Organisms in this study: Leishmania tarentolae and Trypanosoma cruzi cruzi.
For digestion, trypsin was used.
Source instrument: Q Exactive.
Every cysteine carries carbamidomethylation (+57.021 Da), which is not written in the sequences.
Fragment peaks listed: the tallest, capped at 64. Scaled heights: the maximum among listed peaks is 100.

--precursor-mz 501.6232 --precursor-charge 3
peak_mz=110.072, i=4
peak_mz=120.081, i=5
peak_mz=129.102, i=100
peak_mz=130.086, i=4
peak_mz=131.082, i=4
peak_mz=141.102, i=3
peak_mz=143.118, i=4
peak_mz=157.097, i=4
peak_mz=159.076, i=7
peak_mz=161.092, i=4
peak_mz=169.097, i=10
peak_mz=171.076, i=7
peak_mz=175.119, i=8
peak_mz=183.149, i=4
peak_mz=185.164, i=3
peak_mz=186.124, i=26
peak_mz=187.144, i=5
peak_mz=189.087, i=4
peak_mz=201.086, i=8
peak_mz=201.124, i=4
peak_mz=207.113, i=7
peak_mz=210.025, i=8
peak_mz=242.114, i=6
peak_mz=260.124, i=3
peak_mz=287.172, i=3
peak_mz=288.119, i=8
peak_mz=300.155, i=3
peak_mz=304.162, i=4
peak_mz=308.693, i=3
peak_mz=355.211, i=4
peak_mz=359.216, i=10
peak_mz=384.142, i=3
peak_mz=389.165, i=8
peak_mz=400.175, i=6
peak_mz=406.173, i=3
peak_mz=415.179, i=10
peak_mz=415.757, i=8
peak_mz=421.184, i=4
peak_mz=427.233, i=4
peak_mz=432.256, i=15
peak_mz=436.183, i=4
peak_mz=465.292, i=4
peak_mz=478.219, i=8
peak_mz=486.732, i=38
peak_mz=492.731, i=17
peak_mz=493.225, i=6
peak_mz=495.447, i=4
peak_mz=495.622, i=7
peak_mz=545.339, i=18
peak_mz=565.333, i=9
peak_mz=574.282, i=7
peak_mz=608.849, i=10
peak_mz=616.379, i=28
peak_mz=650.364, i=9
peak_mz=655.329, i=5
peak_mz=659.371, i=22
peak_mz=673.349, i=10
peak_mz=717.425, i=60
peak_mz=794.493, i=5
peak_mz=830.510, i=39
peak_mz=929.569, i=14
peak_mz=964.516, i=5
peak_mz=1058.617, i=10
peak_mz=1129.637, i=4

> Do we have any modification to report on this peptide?
No.

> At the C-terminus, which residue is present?
Arginine, R.

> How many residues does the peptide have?
The peptide has 14 residues.

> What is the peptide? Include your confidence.
GKTSAEVLTALKER
ID confidence: confident

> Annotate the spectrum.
[(717.425, "y6"), (830.510, "y7"), (616.379, "y5"), (186.124, "b2"), (659.371, "y12^2"), (545.339, "y4"), (432.256, "y3"), (929.569, "y8"), (169.097, "b2-NH3"), (608.849, "y11^2"), (673.349, "b7"), (1058.617, "y9"), (359.216, "y6^2"), (650.364, "y12-H2O^2"), (565.333, "y10^2"), (415.757, "y7^2"), (175.119, "y1"), (389.165, "int. TSAE"), (201.086, "int. AE"), (288.119, "int. SAE"), (574.282, "b6"), (171.076, "int. TS-H2O"), (495.622, "parent-H2O^3"), (159.076, "int. SA"), (242.114, "int. TSA-H2O"), (465.292, "y8^2"), (304.162, "y2"), (161.092, "int. TS-CO"), (189.087, "int. TS"), (427.233, "b5-H2O"), (131.082, "int. SA-CO"), (308.693, "y5^2"), (300.155, "int. AEV"), (260.124, "int. TSA"), (287.172, "b3")]

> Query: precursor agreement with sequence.
The m/z calculates to 501.6227, so the error is +0.9 ppm.

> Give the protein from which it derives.
Trichohyalin (ECC02_005790, A0A7J6Y3E4, Trypanosoma cruzi), residues 314 to 327 (not unique: other genes encoding it, 1).

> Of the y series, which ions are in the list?
y1, y2, y3, y4, y5, y6, y7, y8, y9, y10, y11 and y12.